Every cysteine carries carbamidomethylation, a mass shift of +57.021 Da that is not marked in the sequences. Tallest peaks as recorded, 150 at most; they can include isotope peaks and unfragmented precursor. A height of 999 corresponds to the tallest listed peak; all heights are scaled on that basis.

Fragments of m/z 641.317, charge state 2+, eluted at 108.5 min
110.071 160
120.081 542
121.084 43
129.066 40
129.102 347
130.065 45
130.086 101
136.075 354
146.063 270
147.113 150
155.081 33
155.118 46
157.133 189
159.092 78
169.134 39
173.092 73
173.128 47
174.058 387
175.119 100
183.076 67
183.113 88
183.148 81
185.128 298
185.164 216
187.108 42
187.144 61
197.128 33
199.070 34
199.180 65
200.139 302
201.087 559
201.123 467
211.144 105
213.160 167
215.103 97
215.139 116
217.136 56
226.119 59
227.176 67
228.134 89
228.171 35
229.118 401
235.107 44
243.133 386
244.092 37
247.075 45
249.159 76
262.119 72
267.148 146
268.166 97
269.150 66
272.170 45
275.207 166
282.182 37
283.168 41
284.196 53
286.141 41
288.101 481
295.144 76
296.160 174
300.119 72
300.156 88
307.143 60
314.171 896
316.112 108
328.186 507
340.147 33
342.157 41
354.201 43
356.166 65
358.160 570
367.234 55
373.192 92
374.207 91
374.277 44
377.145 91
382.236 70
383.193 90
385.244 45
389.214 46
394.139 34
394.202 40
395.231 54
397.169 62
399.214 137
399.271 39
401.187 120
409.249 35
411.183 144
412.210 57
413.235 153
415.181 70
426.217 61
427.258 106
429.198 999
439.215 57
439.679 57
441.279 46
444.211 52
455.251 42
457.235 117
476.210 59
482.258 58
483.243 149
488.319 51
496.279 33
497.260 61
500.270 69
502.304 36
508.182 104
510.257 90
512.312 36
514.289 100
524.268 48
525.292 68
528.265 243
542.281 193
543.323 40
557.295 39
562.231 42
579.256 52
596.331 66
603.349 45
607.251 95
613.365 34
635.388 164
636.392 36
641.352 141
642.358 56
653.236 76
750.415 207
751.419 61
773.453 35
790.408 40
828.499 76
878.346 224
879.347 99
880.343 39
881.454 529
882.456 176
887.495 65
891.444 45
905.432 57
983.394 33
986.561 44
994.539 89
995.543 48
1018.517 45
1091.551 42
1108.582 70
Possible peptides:
  [Acetyl]-MNIMDFNVKK (99%)
Modifications: acetylation on the N-terminus | Calculated monoisotopic mass: 1280.6257 Da | Cleavages seen: 9 of 9 | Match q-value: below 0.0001 | Protein's organism: Mus musculus | Precursor neutral mass: 1280.619 Da
What each peak is:
mz,ion
120.081,imm(F)
881.454,y7
288.101,b2
174.058,b1
129.102,y1-H2O
146.063,a1
750.415,y6
882.456,y7 13C
275.207,y2
635.388,y5
147.113,y1
401.187,b3
508.182,internal MDFN
130.086,y1-NH3
373.192,a3
377.145,internal DFN
994.539,y8
1108.582,y9
751.419,y6 13C
476.210,internal DFNV
488.319,y4
995.543,y8 13C
374.277,y3
121.084,imm(F) 13C
1091.551,y9-NH3
636.392,y5 13C

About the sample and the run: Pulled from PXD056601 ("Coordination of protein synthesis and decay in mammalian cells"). The sample was obtained from Mus musculus. Cleavage enzyme: trypsin. Mass spectrometer Orbitrap Exploris 480, fragmentation HCD.